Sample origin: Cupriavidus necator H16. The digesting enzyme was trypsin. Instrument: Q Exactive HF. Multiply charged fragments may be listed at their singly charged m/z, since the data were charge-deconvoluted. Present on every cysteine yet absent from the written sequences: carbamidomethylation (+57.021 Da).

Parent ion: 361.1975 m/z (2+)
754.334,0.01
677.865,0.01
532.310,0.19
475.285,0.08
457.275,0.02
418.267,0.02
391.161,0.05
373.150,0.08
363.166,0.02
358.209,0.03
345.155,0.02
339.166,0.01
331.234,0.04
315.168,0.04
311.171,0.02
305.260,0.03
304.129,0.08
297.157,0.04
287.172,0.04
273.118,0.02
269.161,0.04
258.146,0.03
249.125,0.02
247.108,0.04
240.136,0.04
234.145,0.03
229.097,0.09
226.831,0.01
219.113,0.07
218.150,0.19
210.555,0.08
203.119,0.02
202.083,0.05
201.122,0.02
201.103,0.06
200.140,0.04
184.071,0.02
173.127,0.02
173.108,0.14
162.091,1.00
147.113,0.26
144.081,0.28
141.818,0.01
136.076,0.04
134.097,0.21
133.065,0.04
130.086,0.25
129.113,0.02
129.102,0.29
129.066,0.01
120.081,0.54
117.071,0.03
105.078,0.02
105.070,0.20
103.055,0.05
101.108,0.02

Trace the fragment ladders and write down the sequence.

The precursor has m/z 361.1975 and charge 2+, which gives a neutral mass of 720.380 Da.

y series, C-terminal end first, starting from the mass of water plus a proton (19.018):
y1 147.113: +128.095 = K
y2 218.150: +71.037 = A
y3 331.234: +113.084 = L/I
y4 418.267: +87.033 = S
y5 475.285: +57.018 = G
y6 532.310: +57.025 = G
Between the last y ion and the whole peptide (MH+): 189.08 = F with the terminal +42.01

Starting from a proton (1.007), the b series reads from the N-terminus:
b2 247.108: +246.101 = tentatively M(+15.99) + V, order unknown
b3 304.129: +57.021 = G
b4 391.161: +87.032 = S
Between the last b ion and the whole peptide (MH+ - H2O): 312.22 = tentatively R + R

Match = [+42.0106]-FGGSLAK, mass (calc.) = 720.381 Da. The ladders do not distinguish L from I.

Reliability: highly likely
Peak labels: y1+ (147.11), y2+ (218.15), y3+ (331.23), y4+ (418.27), y5+ (475.29), y6+ (532.31), b2+ (247.11), b3+ (304.13), b4+ (391.16), y1-H2O+ (129.10), y1-NH3+ (130.09), y2-H2O+ (200.14), y2-NH3+ (201.12), y5-H2O+ (457.28), y6-NH3++ (258.15), b2-H2O+ (229.10), b4-H2O+ (373.15), a1+ (162.09), a2+ (219.11), a4+ (363.17), int. GGS-H2O (184.07), int. GGS (202.08), int. GGSL (315.17), imm(K) (101.11), imm(F) (120.08)